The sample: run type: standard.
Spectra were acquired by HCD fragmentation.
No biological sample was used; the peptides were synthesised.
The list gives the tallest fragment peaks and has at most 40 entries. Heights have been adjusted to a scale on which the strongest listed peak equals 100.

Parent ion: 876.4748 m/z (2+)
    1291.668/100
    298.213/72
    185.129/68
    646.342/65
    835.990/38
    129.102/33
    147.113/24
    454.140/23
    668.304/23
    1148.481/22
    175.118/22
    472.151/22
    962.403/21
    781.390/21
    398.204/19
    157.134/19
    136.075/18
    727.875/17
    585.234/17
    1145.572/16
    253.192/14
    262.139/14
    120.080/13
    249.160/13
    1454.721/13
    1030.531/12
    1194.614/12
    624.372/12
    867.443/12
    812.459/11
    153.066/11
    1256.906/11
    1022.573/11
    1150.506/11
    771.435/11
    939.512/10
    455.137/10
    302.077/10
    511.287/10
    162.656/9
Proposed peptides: {"ALLYPGDKIIFQMDK": 0.99}
PTMs: none | Calculated mass: 1750.9328 Da | Matched intensity: 63% | Bonds covered: 9 of 14 | Measured neutral mass: 1750.935 Da | Stretches of unproven order: A1-L2, G6-D7, K8-I9, F11-M13
Annotation:
147.113  y1
262.139  y2
668.304  y5
781.390  y6
1022.573  y8
1194.614  y10
1291.668  y11
646.342  y11^2
1454.721  y12
727.875  y12^2
185.129  b2
298.213  b3
129.102  y1-H2O
157.134  a2
398.204  internal-PGDK
511.287  internal-PGDKI
624.372  internal-PGDKII
120.080  imm. F
136.075  imm. Y